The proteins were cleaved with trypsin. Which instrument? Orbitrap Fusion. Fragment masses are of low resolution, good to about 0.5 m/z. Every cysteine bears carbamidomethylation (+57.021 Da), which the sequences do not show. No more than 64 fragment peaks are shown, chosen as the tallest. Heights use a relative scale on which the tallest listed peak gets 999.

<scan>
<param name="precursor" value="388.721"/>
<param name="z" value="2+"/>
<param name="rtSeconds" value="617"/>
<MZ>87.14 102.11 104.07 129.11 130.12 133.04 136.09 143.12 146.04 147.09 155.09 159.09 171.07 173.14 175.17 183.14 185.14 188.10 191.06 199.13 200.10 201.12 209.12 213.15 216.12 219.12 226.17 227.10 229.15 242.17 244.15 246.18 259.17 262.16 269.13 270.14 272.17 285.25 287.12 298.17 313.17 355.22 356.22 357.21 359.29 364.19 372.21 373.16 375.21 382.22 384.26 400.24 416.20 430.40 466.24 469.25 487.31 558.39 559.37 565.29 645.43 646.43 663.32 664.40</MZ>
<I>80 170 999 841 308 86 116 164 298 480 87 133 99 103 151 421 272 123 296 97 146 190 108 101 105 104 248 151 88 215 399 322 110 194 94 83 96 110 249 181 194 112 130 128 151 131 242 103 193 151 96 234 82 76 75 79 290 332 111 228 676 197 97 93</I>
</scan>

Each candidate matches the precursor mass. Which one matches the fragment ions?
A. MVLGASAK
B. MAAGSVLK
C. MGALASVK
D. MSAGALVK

Best fit: D
Ion types: b and y; matched: 3 for A, 3 for B, 5 for C and 10 for D.

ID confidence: 99%
Fragment ions: 129.11 (y1-H2O+); 147.09 (y1+); 191.06 (a2+); 201.12 (b2-H2O+); 219.12 (b2+); 229.15 (y2-NH3+); 244.15 (y5++); 246.18 (y2+); 262.16 (a3+); 272.17 (b3-H2O+); 359.29 (y3+); 430.40 (y4+); 469.25 (y5-H2O+); 487.31 (y5+); 558.39 (y6+); 559.37 (y6+ isotope); 645.43 (y7+); 646.43 (y7+ isotope)